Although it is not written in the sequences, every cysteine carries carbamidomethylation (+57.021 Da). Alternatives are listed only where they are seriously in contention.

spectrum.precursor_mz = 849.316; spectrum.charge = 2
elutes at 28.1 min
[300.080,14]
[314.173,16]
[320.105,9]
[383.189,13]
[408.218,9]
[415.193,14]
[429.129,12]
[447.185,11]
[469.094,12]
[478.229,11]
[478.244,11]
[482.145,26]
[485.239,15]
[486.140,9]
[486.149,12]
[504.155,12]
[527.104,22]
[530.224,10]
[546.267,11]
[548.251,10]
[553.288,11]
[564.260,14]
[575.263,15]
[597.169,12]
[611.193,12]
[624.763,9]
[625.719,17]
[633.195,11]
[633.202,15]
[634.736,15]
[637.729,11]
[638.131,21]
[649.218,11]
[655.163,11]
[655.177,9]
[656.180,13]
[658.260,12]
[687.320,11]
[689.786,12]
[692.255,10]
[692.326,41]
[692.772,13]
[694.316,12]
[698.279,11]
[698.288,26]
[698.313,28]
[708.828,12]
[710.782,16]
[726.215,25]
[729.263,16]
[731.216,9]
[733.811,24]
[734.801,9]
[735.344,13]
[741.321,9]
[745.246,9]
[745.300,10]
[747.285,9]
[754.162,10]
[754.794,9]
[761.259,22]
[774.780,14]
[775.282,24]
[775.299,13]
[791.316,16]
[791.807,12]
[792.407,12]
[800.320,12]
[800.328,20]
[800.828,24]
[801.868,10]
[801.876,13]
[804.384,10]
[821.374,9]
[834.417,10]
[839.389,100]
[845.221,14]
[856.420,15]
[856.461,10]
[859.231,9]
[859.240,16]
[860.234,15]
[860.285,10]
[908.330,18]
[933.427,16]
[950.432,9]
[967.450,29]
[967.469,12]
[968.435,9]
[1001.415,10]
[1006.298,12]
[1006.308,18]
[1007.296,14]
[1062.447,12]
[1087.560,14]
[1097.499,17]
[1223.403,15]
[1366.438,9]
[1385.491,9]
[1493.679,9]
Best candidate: VVDYSQFQES(ph)DDAD
Match confidence: almost certain, 99%
Molecular formula: C68H97N16O33P
Monoisotopic mass: 1696.6142 Da
Share of listed intensity explained: 29%
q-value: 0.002
Taxon: Homo sapiens
Observed mass: 1696.617 Da
Cleavage: one end was not made by the enzyme
Residues whose order the peaks leave open: V1-D3, Y4-S5, E9-D11, D12-D14
Interpreted peaks: 320.105 -> y3, 859.231 -> y7, 1006.308 -> y8, 314.173 -> b3, 564.260 -> b5, 692.326 -> b6, 839.389 -> b7, 967.450 -> b8, 504.155 -> y5-98, 633.202 -> y6-98, 761.259 -> y7-98, 908.330 -> y8-98, 1366.438 -> y11-18, 546.267 -> b5-18, 821.374 -> b7-18, 950.432 -> b8-17, 800.328 -> precursor-98^2, 469.094 -> internal S(ph)DDA, 527.104 -> internal ES(ph)DD, 800.828 -> precursor-98^2 iso1

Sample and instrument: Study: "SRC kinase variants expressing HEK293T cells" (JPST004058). The sample was sourced from Homo sapiens. The sample: strain: HEK293T; material: cell lysate; extract: TiO2 phosphopeptide enrichment; genotype: GFP only (control). Protein cleavage by trypsin.